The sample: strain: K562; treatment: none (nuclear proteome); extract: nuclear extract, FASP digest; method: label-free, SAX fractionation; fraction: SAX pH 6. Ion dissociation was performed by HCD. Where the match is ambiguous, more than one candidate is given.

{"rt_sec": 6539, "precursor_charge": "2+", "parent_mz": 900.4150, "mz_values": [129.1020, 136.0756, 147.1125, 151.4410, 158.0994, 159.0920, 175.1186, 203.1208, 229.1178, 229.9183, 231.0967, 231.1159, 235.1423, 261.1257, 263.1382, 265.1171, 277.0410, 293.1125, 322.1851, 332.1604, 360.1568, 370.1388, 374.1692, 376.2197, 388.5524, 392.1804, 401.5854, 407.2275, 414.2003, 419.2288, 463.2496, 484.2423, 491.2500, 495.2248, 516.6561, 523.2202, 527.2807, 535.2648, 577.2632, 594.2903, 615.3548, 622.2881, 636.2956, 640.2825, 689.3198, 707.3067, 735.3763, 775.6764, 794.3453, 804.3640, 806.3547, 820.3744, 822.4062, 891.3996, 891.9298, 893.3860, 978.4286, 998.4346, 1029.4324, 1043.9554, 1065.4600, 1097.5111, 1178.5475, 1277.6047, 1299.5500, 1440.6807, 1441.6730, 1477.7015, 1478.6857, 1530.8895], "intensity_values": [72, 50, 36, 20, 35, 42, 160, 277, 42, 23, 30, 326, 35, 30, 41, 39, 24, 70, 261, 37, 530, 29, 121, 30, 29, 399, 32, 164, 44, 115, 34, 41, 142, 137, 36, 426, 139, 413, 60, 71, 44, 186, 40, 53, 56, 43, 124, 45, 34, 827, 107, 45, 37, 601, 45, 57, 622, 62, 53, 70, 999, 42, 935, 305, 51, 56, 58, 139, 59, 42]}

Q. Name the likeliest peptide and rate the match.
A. MVEYVLSSSPGDSC(+57.02)LR (confident)

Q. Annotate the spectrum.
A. 136.0756: Imm-Y, 175.1186: y1, 203.1208: a2, 229.1178: internal-VE, 231.1159: b2, 235.1423: internal-YV-28, 263.1382: internal-YV, 265.1171: internal-EY-28, 293.1125: internal-EY, 332.1604: a3, 360.1568: b3, 374.1692: internal-VEY-18, 376.2197: internal-YVL, 392.1804: internal-VEY, 491.2500: internal-VEYV, 495.2248: a4, 523.2202: b4, 535.2648: y4, 594.2903: a5, 622.2881: b5, 707.3067: y6, 735.3763: b6, 804.3640: y7, 822.4062: b7, 891.3996: y8, 978.4286: y9, 1065.4600: y10, 1178.5475: y11, 1277.6047: y12, 1440.6807: y13, 1441.6730: y13 13C

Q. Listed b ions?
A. b2, b3, b4, b5, b6 and b7.

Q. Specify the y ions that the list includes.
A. y1, y4, y6, y7, y8, y9, y10, y11, y12 and y13.